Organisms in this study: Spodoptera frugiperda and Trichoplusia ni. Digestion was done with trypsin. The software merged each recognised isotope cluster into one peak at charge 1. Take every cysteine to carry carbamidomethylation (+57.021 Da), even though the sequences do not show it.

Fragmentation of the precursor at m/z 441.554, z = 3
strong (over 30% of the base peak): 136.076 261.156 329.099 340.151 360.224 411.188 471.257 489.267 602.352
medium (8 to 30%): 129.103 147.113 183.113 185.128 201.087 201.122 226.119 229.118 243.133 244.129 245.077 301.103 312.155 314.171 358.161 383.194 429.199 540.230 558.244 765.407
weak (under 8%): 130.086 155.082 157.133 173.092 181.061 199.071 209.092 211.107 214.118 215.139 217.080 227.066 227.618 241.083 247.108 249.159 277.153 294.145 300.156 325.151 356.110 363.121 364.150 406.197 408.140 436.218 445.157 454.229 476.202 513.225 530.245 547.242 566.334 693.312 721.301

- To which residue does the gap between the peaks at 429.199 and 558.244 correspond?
  The peaks are 129.045 apart, matching glutamate (E) with residue mass 129.043.

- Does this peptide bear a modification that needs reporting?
  The answer is no.

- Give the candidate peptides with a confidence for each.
  #1 EDLAEYLEVNK: 99%

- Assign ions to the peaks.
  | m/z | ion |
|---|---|
| 147.113 | y1 |
| 261.156 | y2 |
| 360.224 | y3 |
| 489.267 | y4 |
| 602.352 | y5 |
| 245.077 | b2 |
| 358.161 | b3 |
| 429.199 | b4 |
| 558.244 | b5 |
| 721.301 | b6 |
| 129.103 | y1-H2O |
| 130.086 | y1-NH3 |
| 244.129 | y2-NH3 |
| 471.257 | y4-H2O |
| 227.066 | b2-H2O |
| 340.151 | b3-H2O |
| 411.188 | b4-H2O |
| 540.230 | b5-H2O |
| 217.080 | a2 |
| 530.245 | a5 |
| 693.312 | a6 |
| 157.133 | int. LA-CO |
| 173.092 | int. AE-CO |
| 185.128 | int. LA |
| 201.087 | int. AE |
| 201.122 | int. DL-CO |
| 214.118 | int. VN |
| 215.139 | int. LE-CO |
| 229.118 | int. DL |
| 243.133 | int. LE |
| 249.159 | int. YL-CO |
| 277.153 | int. YL |
| 300.156 | int. DLA |
| 314.171 | int. LAE |
| 364.150 | int. AEY |
| 406.197 | int. EYL |
| 136.076 | imm Y |

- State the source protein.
  Heat shock protein 83 (LOC113496266, A0A7E5VSK5, Trichoplusia ni), residues 187 to 197.

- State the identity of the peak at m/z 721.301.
  The annotation at m/z 721.301 is b6, which stands for the first 6 residues (EDLAEY), charge 1+.